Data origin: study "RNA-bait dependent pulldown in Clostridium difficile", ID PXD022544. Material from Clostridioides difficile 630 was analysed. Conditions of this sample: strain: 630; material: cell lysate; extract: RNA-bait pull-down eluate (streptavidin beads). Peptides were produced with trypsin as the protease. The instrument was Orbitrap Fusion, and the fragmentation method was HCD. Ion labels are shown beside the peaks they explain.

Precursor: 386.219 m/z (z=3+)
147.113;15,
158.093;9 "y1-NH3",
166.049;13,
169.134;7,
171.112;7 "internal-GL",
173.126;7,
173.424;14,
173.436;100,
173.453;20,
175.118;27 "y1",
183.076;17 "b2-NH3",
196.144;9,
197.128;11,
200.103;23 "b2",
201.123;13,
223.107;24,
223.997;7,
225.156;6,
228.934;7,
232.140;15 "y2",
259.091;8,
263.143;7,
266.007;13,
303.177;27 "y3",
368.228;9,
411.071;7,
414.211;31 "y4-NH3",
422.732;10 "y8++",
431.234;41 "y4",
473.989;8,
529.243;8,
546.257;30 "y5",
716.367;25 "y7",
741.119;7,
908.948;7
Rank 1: AQIKGLDQAGR 0.50 / AQLKGLDQAGR 0.50
Measured neutral mass: 1155.635 Da